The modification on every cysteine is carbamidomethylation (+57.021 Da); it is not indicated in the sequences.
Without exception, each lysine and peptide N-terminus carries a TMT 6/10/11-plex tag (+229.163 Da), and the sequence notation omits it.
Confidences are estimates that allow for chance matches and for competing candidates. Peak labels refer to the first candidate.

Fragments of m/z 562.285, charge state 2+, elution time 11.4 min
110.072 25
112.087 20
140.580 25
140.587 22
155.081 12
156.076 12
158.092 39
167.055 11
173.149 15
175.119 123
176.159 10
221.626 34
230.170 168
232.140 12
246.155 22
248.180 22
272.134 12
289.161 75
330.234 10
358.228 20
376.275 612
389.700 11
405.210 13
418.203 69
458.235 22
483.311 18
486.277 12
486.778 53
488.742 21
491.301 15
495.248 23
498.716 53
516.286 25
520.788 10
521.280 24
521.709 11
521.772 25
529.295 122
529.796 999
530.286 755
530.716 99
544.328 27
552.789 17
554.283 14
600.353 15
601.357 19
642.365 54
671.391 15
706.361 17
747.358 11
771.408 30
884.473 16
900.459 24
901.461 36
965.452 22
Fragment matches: immonium R-17 = 112.087 | y1-17 = 158.092 | y1 = 175.119 | cleaved tag = 230.170 | y2-17 = 272.134 | y2 = 289.161 | y3 = 418.203 | prec-64(2+) = 530.286 | b4-64 = 642.365 | b4 = 706.361 | y6 = 747.358 | b5-64 = 771.408
Candidate sequences:
* M[Oxidation]LTDENR	probable
Modifications: oxidation on M1
Calculated mass: 1122.5542 Da
Share of listed intensity explained: 34%
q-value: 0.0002
Organism: Oceanidesulfovibrio marinus

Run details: organism=Oceanidesulfovibrio marinus. Experimental condition: run type: fraction series; strain: CS1; material: cells. The digestion used trypsin. Precursors were fragmented using HCD; instrument: Q Exactive Plus.